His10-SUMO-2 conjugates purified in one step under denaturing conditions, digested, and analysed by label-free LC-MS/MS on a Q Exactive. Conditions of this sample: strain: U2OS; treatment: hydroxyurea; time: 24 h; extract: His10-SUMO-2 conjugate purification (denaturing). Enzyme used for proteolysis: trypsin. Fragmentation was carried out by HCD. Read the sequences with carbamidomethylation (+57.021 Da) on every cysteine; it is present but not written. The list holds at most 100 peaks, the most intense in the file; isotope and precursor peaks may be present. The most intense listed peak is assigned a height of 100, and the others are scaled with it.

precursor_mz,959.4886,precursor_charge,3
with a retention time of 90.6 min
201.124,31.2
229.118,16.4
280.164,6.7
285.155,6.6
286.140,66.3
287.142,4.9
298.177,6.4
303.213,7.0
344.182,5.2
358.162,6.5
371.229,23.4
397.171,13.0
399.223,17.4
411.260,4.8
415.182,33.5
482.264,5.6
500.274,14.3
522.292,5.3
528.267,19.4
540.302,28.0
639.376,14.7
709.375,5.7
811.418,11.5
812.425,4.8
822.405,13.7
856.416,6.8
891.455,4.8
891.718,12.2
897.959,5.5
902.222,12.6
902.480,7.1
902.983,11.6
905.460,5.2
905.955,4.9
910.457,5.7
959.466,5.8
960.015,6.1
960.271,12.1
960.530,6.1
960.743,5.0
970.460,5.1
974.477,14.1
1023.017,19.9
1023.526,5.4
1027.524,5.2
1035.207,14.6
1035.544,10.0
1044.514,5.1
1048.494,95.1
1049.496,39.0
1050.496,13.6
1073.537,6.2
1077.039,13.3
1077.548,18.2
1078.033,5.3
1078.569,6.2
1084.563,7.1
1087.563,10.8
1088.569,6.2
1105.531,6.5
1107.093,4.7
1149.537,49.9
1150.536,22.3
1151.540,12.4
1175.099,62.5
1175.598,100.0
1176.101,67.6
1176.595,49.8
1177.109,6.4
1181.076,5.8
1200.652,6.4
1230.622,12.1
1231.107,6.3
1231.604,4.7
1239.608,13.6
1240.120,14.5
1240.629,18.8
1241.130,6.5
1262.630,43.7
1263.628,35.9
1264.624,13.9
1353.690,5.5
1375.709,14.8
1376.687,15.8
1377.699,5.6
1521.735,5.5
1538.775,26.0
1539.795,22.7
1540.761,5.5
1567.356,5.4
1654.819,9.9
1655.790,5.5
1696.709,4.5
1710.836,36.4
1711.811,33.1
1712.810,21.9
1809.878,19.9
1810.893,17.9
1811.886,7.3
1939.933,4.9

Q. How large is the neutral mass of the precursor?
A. Multiplying (m/z − 1.00728) by 3 gives a neutral mass of 2875.444 Da.

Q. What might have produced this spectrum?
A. {"GIDIEPVTLEVGDYILTPEMCVERK": "99%"}

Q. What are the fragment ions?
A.
* 303.213 = y2
* 822.405 = y6
* 1048.494 = y8
* 1149.537 = y9
* 1262.630 = y10
* 1375.709 = y11
* 1538.775 = y12
* 1710.836 = y14
* 1809.878 = y15
* 905.460 = y15++
* 1077.039 = y18++
* 1175.099 = y20++
* 1239.608 = y21++
* 1353.690 = y23++
* 286.140 = b3
* 399.223 = b4
* 528.267 = b5
* 1521.735 = y12-NH3
* 1230.622 = y21-H2O++
* 1231.107 = y21-NH3++
* 371.229 = a4
* 500.274 = a5
* 201.124 = int(VT)
* 229.118 = int(ID)
* 280.164 = int(PVT-H2O)
* 298.177 = int(PVT)
* 344.182 = int(TLE)
* 358.162 = int(DIE)
* 411.260 = int(PVTL)
* 540.302 = int(PVTLE)
* 639.376 = int(PVTLEV)
* 287.142 = b3 isotope
* 905.955 = y15++ isotope
* 1049.496 = y8 isotope
* 1050.496 = y8 2nd isotope
* 1077.548 = y18++ isotope
* 1150.536 = y9 isotope
* 1151.540 = y9 2nd isotope
* 1175.598 = y20++ isotope
* 1176.101 = y20++ 2nd isotope
* 1176.595 = y20++ 3rd isotope
* 1231.604 = y21-NH3++ isotope
* 1240.120 = y21++ isotope
* 1240.629 = y21++ 2nd isotope
* 1241.130 = y21++ 3rd isotope
* 1263.628 = y10 isotope
* 1264.624 = y10 2nd isotope
* 1810.893 = y15 isotope
* 1811.886 = y15 2nd isotope

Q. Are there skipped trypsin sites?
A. It contains 1, located after R24.